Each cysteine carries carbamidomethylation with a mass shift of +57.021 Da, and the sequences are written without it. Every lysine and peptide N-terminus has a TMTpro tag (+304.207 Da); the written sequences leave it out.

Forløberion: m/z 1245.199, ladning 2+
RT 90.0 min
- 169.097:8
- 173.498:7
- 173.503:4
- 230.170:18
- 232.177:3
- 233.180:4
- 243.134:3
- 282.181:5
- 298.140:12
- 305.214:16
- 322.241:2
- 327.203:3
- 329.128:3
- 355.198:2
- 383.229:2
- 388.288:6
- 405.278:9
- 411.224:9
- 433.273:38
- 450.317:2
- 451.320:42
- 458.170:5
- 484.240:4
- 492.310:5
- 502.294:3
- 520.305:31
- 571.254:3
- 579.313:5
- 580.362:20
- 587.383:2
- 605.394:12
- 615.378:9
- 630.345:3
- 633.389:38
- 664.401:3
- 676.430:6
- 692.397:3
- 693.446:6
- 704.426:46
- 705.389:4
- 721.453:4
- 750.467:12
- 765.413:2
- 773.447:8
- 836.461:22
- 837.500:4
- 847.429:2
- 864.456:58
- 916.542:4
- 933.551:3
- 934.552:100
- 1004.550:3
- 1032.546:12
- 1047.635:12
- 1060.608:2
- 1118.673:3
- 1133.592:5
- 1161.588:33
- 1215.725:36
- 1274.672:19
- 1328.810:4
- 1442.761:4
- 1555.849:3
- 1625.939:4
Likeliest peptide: QSLACPAELPALPSGLEK
Confidence: 99%
Mods: only the fixed ones | Chemical formula: C98[13C]14H187N23[15N]4O33S | Explained intensity: 88% | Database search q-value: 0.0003 | Measured neutral mass: 2488.383 Da
Fragment matches: internal-PA 169.10, internal-EL 243.13, internal-LPA 282.18, internal-PAE 298.14, cleaved tag 305.21, internal-ACP 329.13, internal-LPSG 355.20, a1 405.28, internal-PAEL 411.22, b1 433.27, y1 451.32, internal-CPAE 458.17, internal-PSGLE 484.24, a2 492.31, b2-H2O 502.29, b2 520.31, internal-PAELPA 579.31, y2 580.36, a3 605.39, b3-H2O 615.38, b3 633.39, a4 676.43, y3 693.45, b4 704.43, y4 750.47, a5 836.46, y5 837.50, b5-NH3 847.43, b5 864.46, y6-H2O 916.54, y6 934.55, a7 1004.55, b7 1032.55, y7 1047.64, y8 1118.67, a8 1133.59, b8 1161.59, y9 1215.73, b9 1274.67, y10 1328.81, b11 1442.76, b12 1555.85, y13 1625.94

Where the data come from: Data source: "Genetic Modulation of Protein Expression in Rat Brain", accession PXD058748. The sample was prepared from Rattus norvegicus. Digestion: trypsin. MS2 spectra: HCD, acquired on Orbitrap Fusion.